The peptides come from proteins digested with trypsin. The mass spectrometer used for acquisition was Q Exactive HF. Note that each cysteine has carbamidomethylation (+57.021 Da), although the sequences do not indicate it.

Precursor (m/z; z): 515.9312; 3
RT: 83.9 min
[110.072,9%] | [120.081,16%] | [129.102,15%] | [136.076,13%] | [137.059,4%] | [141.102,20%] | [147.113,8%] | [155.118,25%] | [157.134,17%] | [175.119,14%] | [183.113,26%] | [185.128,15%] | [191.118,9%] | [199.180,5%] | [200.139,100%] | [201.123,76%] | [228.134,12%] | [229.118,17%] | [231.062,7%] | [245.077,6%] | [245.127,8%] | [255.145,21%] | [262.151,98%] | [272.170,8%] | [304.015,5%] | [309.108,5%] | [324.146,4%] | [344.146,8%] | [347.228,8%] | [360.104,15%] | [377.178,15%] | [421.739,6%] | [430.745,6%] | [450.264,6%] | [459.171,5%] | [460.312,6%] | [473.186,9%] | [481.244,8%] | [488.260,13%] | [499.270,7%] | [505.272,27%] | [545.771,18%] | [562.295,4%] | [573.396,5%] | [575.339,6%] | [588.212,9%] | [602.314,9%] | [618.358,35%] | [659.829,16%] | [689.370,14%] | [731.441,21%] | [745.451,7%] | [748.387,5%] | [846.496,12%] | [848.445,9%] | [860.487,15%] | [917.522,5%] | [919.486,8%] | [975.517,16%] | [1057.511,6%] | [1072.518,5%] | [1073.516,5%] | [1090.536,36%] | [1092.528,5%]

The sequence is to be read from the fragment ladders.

The precursor has m/z 515.9312 and charge 3+, which gives a neutral mass of 1544.772 Da.

y ladder as read from the C-terminus, with water plus a proton (19.018) as the base:
y1 175.119: +156.101 = R
y2 262.151: +87.032 = S
y3 377.178: +115.027 = D
y4 505.272: +128.094 = K
y5 618.358: +113.086 = L/I
y6 731.441: +113.083 = L/I
y7 860.487: +129.046 = E
y8 975.517: +115.030 = D
y9 1090.536: +115.019 = D
What is left from the last y ion to MH+: 455.24 = residues left unassigned

From these steps alone: [455.24]DDELLKDSR. L is written for L/I.

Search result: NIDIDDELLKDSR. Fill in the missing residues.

NIDI accounts for the 455.24 gap (calc. 455.238).
The whole peptide comes to 1544.768 Da, against 1544.772 measured.

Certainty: firm
Identified fragments: y_1 (175.119), y_2 (262.151), y_3 (377.178), y_4 (505.272), y_5 (618.358), y_6 (731.441), y_7 (860.487), y_7(2+) (430.745), y_8 (975.517), y_8(2+) (488.260), y_9 (1090.536), y_9(2+) (545.771), y_10(2+) (602.314), y_11(2+) (659.829), b_2 (228.134), y_2-17 (245.127), y_7-18(2+) (421.739), y_9-18 (1072.518), y_9-17 (1073.516), a_2 (200.139), int ID-28 (201.123), int ID (229.118), int DD (231.062), int DE (245.077), int DID (344.146), int DDE (360.104), int DIDD (459.171), int IDDE (473.186)